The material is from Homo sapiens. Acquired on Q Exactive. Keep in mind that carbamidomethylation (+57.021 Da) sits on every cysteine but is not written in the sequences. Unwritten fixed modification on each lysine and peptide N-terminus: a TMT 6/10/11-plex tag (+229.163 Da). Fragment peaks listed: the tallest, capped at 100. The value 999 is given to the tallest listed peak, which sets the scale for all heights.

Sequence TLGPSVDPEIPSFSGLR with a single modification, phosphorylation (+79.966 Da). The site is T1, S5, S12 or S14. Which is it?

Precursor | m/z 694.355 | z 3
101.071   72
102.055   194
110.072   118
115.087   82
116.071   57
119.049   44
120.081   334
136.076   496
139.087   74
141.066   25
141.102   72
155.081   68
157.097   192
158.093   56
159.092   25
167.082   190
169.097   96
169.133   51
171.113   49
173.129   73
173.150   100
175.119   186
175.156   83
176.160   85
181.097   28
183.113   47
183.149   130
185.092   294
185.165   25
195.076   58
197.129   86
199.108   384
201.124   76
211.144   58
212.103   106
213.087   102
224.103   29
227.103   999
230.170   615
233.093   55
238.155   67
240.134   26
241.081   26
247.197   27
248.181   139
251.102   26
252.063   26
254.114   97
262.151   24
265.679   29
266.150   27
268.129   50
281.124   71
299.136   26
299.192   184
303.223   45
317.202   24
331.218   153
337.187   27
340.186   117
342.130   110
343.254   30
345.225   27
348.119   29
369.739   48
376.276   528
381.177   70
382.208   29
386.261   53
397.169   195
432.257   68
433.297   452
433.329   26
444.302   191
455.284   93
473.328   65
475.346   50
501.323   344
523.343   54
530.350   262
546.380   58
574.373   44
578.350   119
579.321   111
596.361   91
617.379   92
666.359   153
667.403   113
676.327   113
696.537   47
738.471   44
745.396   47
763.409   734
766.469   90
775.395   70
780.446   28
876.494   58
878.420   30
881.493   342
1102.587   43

Agreement with b1 at 331.218, b2 at 444.302 and b3 at 501.323 is found for S5 but not for T1. y6 at 666.359, y7 at 763.409 and y8 at 876.494: consistent with S5, not with S12. y5 at 579.321, y6 at 666.359 and y7 at 763.409 can be matched with the modification on S5, but not with it on S14. The position is S5, as in TLGPS[+79.9663]VDPEIPSFSGLR.

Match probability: 99%
Fragment ions: 175.119 (y1), 345.225 (y3), 432.257 (y4), 579.321 (y5), 666.359 (y6), 763.409 (y7), 382.208 (y7(2+)), 876.494 (y8), 1102.587 (y10), 331.218 (b1), 444.302 (b2), 501.323 (b3), 158.093 (y1-NH3), 745.396 (y7-H2O), 667.403 (b5-H3PO4), 766.469 (b6-H3PO4), 881.493 (b7-H3PO4), 303.223 (a1), 473.328 (a3), 340.186 (int. PEI), 342.130 (int. DPE), 102.055 (imm(E)), 120.081 (imm(F)), 230.170 (whole tag)